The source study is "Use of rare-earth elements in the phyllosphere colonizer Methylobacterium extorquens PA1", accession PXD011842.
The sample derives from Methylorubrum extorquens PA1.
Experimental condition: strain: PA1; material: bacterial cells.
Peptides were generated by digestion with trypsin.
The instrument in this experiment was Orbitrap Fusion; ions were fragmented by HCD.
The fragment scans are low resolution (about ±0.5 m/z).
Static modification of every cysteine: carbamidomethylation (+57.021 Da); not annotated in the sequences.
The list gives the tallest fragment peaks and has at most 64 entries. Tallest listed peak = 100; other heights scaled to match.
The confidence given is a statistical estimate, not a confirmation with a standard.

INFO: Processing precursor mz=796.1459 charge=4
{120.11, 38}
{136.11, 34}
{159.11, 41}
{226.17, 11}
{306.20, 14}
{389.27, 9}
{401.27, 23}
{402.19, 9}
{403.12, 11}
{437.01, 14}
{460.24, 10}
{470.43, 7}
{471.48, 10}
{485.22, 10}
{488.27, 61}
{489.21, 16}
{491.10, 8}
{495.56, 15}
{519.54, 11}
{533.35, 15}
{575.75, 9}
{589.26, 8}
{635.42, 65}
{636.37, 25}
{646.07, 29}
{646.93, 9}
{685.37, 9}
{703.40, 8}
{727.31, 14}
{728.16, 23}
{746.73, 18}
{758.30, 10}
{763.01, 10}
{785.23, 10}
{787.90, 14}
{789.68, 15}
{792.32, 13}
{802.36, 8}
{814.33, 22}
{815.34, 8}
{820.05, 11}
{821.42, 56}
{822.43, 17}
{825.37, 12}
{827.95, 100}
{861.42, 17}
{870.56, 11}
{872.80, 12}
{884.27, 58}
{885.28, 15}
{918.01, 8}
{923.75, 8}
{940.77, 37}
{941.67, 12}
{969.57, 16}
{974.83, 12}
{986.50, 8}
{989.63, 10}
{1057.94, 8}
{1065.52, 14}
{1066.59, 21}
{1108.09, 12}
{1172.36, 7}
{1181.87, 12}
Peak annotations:
401.27	y3
488.27	y4
635.42	y5
1065.52	b10
533.35	b10(2+)
646.07	b12(2+)
727.31	b13(2+)
763.01	b14(2+)
884.27	b16(2+)
940.77	b17(2+)
821.42	y6 or b8
120.11	immonium F
136.11	immonium Y
159.11	immonium W
489.21	y4 isotope
636.37	y5 isotope
Ranking: {"GAAHLKDQLMPQYAELIYNGFWFSPER": 0.90}
PTMs: none
Molecular formula: C148H213N37O40S
Monoisotopic mass: 3180.5491 Da
Precursor error: +1.7 ppm
Explained intensity: 45%
Bonds covered: 9 of 26
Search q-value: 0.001
From protein: Argininosuccinate synthase (argG, A0A1S1P3R3)
Location: 307-333
Species: Methylorubrum extorquens
Measured neutral mass: 3180.554 Da
Order not shown by the fragments: G1-M10, P11-Q12, E15-L16, Y18-W22, P25-R27